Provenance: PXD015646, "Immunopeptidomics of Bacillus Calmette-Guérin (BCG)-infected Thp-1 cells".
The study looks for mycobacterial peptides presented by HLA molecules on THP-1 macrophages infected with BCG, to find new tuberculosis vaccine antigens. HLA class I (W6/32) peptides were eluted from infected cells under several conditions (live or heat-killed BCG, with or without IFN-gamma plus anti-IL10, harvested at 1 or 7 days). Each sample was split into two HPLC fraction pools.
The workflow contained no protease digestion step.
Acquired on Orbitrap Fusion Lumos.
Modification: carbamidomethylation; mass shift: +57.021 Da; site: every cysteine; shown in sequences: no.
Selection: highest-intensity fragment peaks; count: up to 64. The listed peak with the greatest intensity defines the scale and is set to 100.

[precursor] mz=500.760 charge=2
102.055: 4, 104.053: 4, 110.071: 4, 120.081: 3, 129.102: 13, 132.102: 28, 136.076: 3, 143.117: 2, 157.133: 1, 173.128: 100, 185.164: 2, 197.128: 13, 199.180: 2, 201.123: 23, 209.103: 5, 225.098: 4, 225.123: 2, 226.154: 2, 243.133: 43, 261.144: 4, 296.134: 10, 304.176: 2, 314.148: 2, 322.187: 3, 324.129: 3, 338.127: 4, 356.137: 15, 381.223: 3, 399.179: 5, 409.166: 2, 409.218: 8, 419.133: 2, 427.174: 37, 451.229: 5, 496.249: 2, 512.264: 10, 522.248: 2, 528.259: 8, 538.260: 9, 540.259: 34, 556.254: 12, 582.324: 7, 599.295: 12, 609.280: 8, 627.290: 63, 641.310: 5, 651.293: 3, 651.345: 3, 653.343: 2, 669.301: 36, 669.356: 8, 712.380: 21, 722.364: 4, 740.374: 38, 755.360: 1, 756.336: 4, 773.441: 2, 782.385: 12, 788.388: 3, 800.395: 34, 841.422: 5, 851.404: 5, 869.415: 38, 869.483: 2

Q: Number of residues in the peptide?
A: The peptide is 9 residues long.

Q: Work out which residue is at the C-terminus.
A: L/I, that is, leucine or isoleucine.

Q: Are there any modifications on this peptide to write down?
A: None to report.

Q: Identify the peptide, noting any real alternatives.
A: SLMSHAIEL
Estimated confidence: secure, 99%

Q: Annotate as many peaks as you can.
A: 102.055 -> immonium E | 104.053 -> immonium M | 110.071 -> immonium H | 132.102 -> y1+ | 173.128 -> a2+ | 201.123 -> b2+ | 209.103 -> internal-HA | 225.098 -> internal-SH | 243.133 -> y2-H2O+ | 261.144 -> y2+ | 296.134 -> internal-SHA | 314.148 -> b6++ | 322.187 -> internal-HAI | 338.127 -> internal-MSH-H2O | 356.137 -> internal-MSH | 409.218 -> internal-SHAI | 427.174 -> internal-MSHA | 451.229 -> internal-HAIE | 528.259 -> a5+ | 556.254 -> b5+ | 582.324 -> y5+ | 599.295 -> a6+ | 609.280 -> b6-H2O+ | 627.290 -> b6+ | 651.345 -> y6-H2O+ | 669.356 -> y6+ | 712.380 -> a7+ | 722.364 -> b7-H2O+ | 740.374 -> b7+ | 782.385 -> y7-H2O+ | 800.395 -> y7+ | 841.422 -> a8+ | 851.404 -> b8-H2O+ | 869.415 -> b8+

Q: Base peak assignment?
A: You are looking at a2+ at m/z 173.128, which corresponds to the first 2 residues (SL), charge 1+, minus CO.